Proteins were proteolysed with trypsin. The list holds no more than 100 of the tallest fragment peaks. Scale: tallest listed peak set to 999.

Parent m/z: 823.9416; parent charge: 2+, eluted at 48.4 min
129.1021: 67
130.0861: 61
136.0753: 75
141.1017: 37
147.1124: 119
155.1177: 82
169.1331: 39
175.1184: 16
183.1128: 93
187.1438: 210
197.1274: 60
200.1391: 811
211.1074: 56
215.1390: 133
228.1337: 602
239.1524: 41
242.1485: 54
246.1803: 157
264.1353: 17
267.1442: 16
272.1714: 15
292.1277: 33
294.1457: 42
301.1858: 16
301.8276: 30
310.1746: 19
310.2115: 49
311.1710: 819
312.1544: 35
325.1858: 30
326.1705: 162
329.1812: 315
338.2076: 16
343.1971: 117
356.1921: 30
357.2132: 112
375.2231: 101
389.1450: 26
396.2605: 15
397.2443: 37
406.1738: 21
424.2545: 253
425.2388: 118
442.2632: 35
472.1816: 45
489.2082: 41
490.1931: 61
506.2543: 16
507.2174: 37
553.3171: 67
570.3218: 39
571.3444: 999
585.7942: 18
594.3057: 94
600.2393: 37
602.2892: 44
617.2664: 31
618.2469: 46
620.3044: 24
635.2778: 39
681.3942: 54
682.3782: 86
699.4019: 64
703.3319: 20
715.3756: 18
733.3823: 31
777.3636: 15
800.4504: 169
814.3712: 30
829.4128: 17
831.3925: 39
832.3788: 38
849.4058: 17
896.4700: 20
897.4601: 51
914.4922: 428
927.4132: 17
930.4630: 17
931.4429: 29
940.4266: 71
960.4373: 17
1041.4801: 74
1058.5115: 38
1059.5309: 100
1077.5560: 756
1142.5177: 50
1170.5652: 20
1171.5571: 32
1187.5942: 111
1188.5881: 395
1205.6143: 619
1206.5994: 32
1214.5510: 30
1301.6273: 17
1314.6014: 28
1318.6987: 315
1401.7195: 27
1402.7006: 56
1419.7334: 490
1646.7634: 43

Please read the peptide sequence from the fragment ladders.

Precursor (2+) at m/z 823.9416: neutral mass 1645.869 Da.

Start at 19.018 (water plus a proton) and follow the y series from the C-terminus:
y1 147.1124: +128.0946 = K
y2 246.1803: +99.0679 = V
y3 375.2231: +129.0428 = E
y5 571.3444: +196.1213 = tentatively P + V, order unknown
y6 699.4019: +128.0575 = Q
y7 800.4504: +101.0485 = T
y8 914.4922: +114.0418 = N
y9 1077.5560: +163.0638 = Y
y10 1205.6143: +128.0583 = Q
y11 1318.6987: +113.0844 = L/I
y12 1419.7334: +101.0347 = T
MH+ exceeds the last y ion by 227.14, corresponding to tentatively A + R, or L/I + N, or Q + V, order unknown

b-ion series, N-terminus onward, starting at 1.007 (a proton):
b2 228.1337: +227.1264 = tentatively A + R, or L/I + N, or Q + V, order unknown
b3 329.1812: +101.0475 = T
b4 442.2632: +113.0820 = L/I
b5 570.3218: +128.0586 = Q
b6 733.3823: +163.0605 = Y

So far the sequence reads [gap 227.1264]TLQYNTQ[gap 196.1213]EVK, with masses in place of the unread parts. Leu and Ile weigh the same, so both are written L.

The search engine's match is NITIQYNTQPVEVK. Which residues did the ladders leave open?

227.1264 Da is NI, whose residues add up to 227.127.
196.1213 Da is PV, whose residues add up to 196.121.
Whole peptide: calculated 1645.868 Da, measured 1645.869.

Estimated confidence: 0.99
Annotation: 129.10 = y1-H2O, 130.09 = y1-NH3, 136.08 = immonium Y, 147.11 = y1, 169.13 = PV-CO internal, 187.14 = IT-CO internal, 197.13 = PV internal, 200.14 = a2, 211.11 = b2-NH3, 215.14 = IT internal, 228.13 = b2, 242.15 = IQ internal, 246.18 = y2, 264.14 = QY-CO internal, 292.13 = QY internal, 301.19 = a3, 311.17 = b3-H2O, 312.15 = b3-NH3, 325.19 = QPV internal, 326.17 = PVE internal, 329.18 = b3, 343.20 = TIQ internal, 357.21 = y3-H2O, 375.22 = y3, 406.17 = QYN internal, 424.25 = b4-H2O, 425.24 = b4-NH3, 442.26 = b4, 507.22 = QYNT internal, 570.32 = b5, 571.34 = y5, 594.31 = y10-H2O^2, 681.39 = y6-H2O, 682.38 = y6-NH3, 699.40 = y6, 715.38 = b6-H2O, 733.38 = b6, 800.45 = y7, 829.41 = b7-H2O, 897.46 = y8-NH3, 914.49 = y8, 930.46 = b8-H2O, 931.44 = b8-NH3, 1077.56 = y9, 1187.59 = y10-H2O, 1188.59 = y10-NH3, 1205.61 = y10, 1318.70 = y11, 1419.73 = y12